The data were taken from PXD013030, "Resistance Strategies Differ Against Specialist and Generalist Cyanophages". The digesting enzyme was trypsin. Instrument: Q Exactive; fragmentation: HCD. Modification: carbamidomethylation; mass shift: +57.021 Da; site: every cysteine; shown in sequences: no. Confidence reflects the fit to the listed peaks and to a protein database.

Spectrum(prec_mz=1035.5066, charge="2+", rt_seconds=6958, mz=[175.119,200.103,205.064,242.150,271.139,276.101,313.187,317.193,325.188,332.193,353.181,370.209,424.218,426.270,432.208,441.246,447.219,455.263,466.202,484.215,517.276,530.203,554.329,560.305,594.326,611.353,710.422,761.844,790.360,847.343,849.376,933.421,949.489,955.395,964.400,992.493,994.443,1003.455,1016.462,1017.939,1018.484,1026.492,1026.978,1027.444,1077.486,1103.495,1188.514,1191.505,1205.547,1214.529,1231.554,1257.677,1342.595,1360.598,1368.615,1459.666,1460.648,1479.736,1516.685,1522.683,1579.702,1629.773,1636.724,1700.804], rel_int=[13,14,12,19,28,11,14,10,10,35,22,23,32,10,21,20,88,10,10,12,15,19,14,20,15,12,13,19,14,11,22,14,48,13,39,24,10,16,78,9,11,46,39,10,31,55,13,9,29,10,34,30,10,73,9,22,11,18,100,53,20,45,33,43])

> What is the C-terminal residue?
Arginine, symbol R.

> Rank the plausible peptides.
QAAVALGVEQSPSAEDAEAAR (prob. 99%)

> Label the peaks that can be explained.
y(15) at 1516.685 | y(10) at 1016.462 | y(13) at 1360.598 | y(11) at 1103.495 | y(16) at 1629.773 | y(17) at 1700.804 | y(12) at 1231.554 | b(5)-NH3 at 424.218 | b(3) at 271.139 | b(4) at 370.209 | b(4)-NH3 at 353.181 | y(14) at 1459.666 | b(5) at 441.246 | internal AAV at 242.150 | y(5) at 517.276 | b(7)-NH3 at 594.326 | b(2) at 200.103 | b(6) at 554.329 | internal AAVA at 313.187 | b(8) at 710.422 | y(1) at 175.119 | b(7) at 611.353 | y(3) at 317.193 | y(13)-H2O at 1342.595 | y(12)-NH3 at 1214.529